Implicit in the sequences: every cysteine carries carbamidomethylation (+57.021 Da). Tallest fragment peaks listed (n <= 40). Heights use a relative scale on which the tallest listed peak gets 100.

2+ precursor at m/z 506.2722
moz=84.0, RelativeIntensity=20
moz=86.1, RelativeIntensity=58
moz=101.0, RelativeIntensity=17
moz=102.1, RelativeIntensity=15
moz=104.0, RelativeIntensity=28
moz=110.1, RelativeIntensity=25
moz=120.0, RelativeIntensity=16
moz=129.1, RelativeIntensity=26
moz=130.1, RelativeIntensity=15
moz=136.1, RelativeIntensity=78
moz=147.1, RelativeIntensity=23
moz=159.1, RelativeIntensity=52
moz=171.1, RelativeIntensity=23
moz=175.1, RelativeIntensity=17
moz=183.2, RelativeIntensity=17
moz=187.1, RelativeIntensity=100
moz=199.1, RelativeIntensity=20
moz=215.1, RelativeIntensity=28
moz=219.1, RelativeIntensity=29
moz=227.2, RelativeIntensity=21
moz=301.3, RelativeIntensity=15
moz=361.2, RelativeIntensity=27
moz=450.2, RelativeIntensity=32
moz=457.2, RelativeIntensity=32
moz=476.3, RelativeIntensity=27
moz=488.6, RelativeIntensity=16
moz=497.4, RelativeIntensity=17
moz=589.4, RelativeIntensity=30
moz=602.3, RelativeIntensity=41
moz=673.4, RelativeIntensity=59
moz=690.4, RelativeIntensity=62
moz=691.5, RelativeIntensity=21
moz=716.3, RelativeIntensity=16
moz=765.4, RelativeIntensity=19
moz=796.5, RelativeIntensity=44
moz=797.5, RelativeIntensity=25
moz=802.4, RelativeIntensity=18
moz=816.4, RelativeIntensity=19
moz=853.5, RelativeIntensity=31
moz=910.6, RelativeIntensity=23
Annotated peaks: y1 147.1, y4 476.3, y5 589.4, y6 690.4, y7 853.5, y8 910.6, b2 159.1, y1-H2O 129.1, y6-NH3 673.4, precursor-H2O++ 497.4, imm L/I 86.1, imm Y 136.1, y6 13C 691.5
Top hit: TGYTLESLK
Est. probability: 99%
Modifications: none
Formula: C45H74N10O16
Calculated mass: 1010.5284 Da
Error: +1.4 ppm
Cleavages seen: 6 of 8
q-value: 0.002
Taxon: Homo sapiens
Measured neutral mass: 1010.530 Da

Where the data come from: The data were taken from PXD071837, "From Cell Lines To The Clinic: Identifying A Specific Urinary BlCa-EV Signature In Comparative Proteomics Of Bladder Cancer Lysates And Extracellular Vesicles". The sample was prepared from Homo sapiens. The sample was digested using trypsin. Fragment spectra were generated by HCD and measured on Orbitrap Eclipse. Fragments were measured at unit resolution, so match them within 0.5 m/z.